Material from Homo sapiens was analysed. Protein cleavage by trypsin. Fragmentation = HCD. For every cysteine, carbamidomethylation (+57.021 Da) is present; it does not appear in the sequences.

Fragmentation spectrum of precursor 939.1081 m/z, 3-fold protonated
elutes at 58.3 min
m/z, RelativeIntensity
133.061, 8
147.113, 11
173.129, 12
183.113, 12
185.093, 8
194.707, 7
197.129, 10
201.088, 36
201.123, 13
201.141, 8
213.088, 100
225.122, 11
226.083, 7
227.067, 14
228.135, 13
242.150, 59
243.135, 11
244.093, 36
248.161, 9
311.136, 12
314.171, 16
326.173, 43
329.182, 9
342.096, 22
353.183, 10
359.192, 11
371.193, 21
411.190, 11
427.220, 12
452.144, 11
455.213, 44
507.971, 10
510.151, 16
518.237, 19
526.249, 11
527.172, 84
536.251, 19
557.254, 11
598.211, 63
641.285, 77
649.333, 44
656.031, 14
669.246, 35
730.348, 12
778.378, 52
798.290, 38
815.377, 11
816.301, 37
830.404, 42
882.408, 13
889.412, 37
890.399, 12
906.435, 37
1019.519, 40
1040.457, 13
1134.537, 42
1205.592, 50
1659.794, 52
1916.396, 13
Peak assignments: y1 (147.113); y2 (248.161); y4 (536.251); y5 (649.333); y6 (778.378); y7 (906.435); y8 (1019.519); y9 (1134.537); y10 (1205.592); y14 (1659.794); y14++ (830.404); b8 (816.301); y3-NH3 (359.192); y4-H2O (518.237); y7-NH3 (889.412); b2-H2O (227.067); b3-H2O (342.096); b5-H2O (527.172); b6-H2O (598.211); b7-H2O (669.246); b8-H2O (798.290); internal PD-CO (185.093); internal VP (197.129); internal AE (201.088); internal PD (213.088); internal EI-H2O (225.122); internal QV (228.135); internal IQ (242.150); internal EI (243.135); internal DQ (244.093); internal AEI (314.171); internal PDL (326.173); internal EIQ-H2O (353.183); internal EIQ (371.193); internal PDLE (455.213); internal PDLEA (526.249)
Assignment: EDDQGAAEIQVPDLEADLQELCQTK - fairly confident, 90%
Monoisotopic mass: 2814.2865 Da
Precursor mass error: +5.7 ppm
Matched intensity: 79%
Protein's organism: Homo sapiens
Residues whose order the peaks leave open: E1-E8, I9-V11, P12-E15, C22-Q23